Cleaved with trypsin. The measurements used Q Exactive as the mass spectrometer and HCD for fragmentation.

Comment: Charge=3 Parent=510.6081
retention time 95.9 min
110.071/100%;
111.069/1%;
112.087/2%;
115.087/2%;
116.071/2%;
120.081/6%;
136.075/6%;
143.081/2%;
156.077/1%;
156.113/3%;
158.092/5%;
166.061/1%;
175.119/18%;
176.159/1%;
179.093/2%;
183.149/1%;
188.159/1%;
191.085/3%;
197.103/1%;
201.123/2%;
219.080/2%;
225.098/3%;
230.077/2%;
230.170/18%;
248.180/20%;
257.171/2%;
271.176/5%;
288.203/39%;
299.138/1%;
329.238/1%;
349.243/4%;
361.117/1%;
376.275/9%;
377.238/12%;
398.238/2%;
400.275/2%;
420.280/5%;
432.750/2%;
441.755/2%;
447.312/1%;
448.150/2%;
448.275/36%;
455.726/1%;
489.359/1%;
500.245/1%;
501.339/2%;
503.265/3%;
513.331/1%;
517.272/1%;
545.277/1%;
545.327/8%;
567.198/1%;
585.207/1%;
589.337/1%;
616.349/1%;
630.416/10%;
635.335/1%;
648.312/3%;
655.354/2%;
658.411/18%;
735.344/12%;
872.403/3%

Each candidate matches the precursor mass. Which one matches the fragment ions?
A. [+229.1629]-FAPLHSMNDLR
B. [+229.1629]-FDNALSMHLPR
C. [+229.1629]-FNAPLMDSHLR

Answer A: [+229.1629]-FAPLHSMNDLR. Per candidate, the matched b and y ions number 12 for A, 2 for B and 3 for C.

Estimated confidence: 0.99
Annotation:
175.119  y1
288.203  y2
517.272  y4
648.312  y5
735.344  y6
872.403  y7
377.238  b1
448.275  b2
545.327  b3
658.411  b4
398.238  b5(2+)
441.755  b6(2+)
158.092  y1-NH3
271.176  y2-NH3
500.245  y4-NH3
432.750  b6-H2O(2+)
349.243  a1
420.280  a2
630.416  a4
191.085  int SM-CO
197.103  int HS-CO
219.080  int SM
225.098  int HS
230.077  int ND
361.117  int MND
448.150  int SMND
110.071  imm(H)
112.087  imm(R-NH3)
120.081  imm(F)
230.170  tag ion